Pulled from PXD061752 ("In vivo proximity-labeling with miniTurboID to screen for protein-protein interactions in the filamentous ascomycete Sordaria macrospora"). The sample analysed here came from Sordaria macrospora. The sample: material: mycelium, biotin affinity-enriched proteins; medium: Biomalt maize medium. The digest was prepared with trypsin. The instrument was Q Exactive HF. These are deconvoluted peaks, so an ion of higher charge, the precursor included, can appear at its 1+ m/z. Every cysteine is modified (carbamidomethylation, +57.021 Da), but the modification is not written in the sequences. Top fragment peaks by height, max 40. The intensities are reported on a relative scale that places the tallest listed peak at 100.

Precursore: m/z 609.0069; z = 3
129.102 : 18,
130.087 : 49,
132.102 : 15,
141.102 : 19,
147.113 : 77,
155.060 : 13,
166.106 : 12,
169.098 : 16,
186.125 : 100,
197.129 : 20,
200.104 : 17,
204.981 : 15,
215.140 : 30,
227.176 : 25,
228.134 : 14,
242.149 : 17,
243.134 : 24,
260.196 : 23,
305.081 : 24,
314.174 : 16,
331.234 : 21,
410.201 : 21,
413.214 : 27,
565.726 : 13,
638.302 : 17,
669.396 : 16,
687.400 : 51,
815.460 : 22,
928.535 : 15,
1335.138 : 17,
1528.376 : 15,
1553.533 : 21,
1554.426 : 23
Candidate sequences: {"NVQALEIELQS(+27.99)QLALK": "tentative, 40%"}
Neutral mass: 1823.999 Da
Marked peaks: a2 at 186.125 | y1 at 147.113 | y6 at 687.400 | y1-NH3 at 130.087 | int. LE-CO at 215.140 | b4 at 413.214 | int. LE at 243.134 | y2 at 260.196 | y7 at 815.460 | y3 at 331.234 | y1-H2O at 129.102 | int. QA at 200.104 | int. LQ at 242.149 | y6-H2O at 669.396 | y8 at 928.535 | int. VQ at 228.134